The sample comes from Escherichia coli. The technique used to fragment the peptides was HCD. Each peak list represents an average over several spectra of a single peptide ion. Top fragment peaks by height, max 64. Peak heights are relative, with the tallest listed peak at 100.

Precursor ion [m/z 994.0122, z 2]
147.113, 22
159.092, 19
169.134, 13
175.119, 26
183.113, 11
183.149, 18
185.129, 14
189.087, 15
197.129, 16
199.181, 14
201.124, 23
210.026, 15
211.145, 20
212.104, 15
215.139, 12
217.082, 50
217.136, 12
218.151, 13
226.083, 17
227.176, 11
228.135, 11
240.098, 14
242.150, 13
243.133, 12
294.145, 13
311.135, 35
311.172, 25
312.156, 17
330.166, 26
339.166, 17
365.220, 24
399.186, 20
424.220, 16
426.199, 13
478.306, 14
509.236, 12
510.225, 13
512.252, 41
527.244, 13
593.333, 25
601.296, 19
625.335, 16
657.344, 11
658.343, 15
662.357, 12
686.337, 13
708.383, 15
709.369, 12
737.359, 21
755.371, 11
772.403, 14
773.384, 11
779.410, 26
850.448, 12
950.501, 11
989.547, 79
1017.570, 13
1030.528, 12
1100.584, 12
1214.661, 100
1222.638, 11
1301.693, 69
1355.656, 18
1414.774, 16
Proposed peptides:
#1 SELS(+27.99)QLSPQPLWDIFAK | 0.95
Mods: formylation on S4
Chemical formula: C92H139N21O28
Share of listed intensity explained: 59%
Bond coverage: 13 of 16
Source protein: Cytosol non-specific dipeptidase (pepD, P15288)
Taxon: Escherichia coli
Stretches of unproven order: S4-Q5, P8-Q9, P10-L11
Peak annotations:
  147.113 y1
  159.092 imm W
  183.149 internal PL-CO
  189.087 a2
  201.124 y2-NH3
  211.145 internal PL
  215.139 internal EL-CO
  217.082 b2
  218.151 y2
  242.150 internal QL
  243.133 internal EL
  312.156 b3-H2O
  330.166 b3
  365.220 y3
  478.306 y4
  512.252 internal PLWD
  593.333 y5
  625.335 internal PLWDI
  658.343 a6
  686.337 b6
  737.359 internal PQPLWD
  772.403 internal PLWDIF
  779.410 y6
  950.501 y16^2
  989.547 y8
  1100.584 y9-NH3
  1214.661 y10
  1301.693 y11
  1414.774 y12